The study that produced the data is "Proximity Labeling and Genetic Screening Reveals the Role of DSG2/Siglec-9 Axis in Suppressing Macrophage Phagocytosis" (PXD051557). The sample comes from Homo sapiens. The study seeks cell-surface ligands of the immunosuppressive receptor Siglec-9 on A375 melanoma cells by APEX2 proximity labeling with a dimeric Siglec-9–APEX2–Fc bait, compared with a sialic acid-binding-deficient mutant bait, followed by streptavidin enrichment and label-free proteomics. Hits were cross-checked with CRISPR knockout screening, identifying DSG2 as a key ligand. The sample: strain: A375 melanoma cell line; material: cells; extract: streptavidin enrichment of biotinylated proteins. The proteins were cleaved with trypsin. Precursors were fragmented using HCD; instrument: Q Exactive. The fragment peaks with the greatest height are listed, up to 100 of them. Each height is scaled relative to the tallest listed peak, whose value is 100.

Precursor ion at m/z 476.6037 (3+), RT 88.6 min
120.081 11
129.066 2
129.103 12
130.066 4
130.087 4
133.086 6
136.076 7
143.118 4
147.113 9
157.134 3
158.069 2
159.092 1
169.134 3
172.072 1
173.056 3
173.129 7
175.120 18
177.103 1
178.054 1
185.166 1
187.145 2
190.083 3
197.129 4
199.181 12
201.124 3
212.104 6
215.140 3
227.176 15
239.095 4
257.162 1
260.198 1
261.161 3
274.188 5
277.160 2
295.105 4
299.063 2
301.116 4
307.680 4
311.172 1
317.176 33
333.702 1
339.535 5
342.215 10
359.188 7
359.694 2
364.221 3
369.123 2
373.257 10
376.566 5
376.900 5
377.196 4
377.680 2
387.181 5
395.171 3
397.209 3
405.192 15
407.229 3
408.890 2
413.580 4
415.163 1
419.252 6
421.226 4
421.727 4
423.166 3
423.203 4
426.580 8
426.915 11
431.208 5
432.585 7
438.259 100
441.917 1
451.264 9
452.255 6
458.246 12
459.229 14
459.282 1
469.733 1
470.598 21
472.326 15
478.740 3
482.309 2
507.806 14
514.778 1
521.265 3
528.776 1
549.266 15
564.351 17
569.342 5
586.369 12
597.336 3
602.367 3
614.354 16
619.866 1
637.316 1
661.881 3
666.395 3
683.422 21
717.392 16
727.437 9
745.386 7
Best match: no confident match
Measured neutral mass: 1426.789 Da